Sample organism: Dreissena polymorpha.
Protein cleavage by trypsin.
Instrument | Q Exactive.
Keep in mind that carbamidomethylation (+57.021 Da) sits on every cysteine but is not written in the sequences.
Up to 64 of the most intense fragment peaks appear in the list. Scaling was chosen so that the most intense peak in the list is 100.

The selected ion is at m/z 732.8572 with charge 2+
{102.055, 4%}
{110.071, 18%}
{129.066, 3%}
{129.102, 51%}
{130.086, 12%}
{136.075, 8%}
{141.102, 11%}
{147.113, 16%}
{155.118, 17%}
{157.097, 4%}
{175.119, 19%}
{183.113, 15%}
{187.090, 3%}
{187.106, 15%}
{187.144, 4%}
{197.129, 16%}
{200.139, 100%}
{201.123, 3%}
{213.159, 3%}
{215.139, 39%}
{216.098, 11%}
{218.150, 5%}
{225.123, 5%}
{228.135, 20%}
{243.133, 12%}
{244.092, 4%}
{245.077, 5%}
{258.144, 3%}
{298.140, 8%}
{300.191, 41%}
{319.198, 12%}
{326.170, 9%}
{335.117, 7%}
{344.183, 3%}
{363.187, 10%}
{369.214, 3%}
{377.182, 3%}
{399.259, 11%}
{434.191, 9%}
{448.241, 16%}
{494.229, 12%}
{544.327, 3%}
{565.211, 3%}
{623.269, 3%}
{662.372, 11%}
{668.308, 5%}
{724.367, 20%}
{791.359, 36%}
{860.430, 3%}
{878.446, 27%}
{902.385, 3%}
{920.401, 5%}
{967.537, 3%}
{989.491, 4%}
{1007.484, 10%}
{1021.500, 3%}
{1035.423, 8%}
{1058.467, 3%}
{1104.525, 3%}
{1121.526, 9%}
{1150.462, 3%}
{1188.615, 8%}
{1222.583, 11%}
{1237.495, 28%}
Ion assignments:
102.055 a1
129.102 y1-H2O
130.086 y1-NH3
147.113 y1
200.139 y2-H2O
201.123 y2-NH3
215.139 a2
218.150 y2
225.123 b2-H2O
243.133 b2
319.198 y3
326.170 b3-H2O
344.183 b3
448.241 y4
662.372 y6
860.430 y8-H2O
878.446 y8
1007.484 y9
1121.526 y10
1222.583 y11
What it could be:
#1 ELTNESETIETAK (confidence 99%)
Modified residues: none
Precursor error: +0.5 ppm
Matched intensity: 46%
Bond coverage: 9 of 12
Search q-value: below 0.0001
Species: Dreissena polymorpha